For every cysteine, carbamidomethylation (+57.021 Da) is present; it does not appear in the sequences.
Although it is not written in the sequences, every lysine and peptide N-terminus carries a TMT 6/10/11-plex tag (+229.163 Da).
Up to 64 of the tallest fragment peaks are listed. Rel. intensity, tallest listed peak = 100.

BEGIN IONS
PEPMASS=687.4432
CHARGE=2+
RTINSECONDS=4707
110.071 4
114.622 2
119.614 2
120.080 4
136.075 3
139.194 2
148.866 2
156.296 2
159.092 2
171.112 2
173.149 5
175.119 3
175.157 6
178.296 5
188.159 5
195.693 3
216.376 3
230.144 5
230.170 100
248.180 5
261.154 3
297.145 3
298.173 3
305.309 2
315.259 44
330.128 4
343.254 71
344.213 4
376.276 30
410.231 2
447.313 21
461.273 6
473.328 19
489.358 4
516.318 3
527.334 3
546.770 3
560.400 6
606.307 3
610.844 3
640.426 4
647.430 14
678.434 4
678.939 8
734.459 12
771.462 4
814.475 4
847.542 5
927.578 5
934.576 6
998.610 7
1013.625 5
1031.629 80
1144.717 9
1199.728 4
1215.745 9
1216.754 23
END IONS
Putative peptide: LPSLSSLAK (secure, 99%)
Modifications: only the fixed ones
Chemical formula: C57[13C]8H114N12[15N]2O17
Calculated mass: 1372.8695 Da
Error: +1.7 ppm
Intensity explained: 69%
Bond coverage: 8 of 8
Precursor neutral mass: 1372.872 Da
Residues whose order the peaks leave open: none
Peaks accounted for: 230.170 is tag ion, 315.259 is a1+, 343.254 is b1+, 376.276 is y1+, 447.313 is y2+, 516.318 is y8++, 527.334 is b3+, 560.400 is y3+, 640.426 is b4+, 647.430 is y4+, 678.434 is precursor-H2O++, 734.459 is y5+, 847.542 is y6+, 927.578 is b7+, 934.576 is y7+, 998.610 is b8+, 1013.625 is y8-H2O+, 1031.629 is y8+

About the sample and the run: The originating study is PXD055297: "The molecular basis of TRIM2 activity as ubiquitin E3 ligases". The study covers Homo sapiens and Mus musculus. Sample conditions: method: TMT isobaric labelling, high pH reversed-phase fractionation, nanoLC-MS/MS DDA; fraction: fraction 7. The peptides result from digestion with trypsin. Precursor fragmentation: HCD.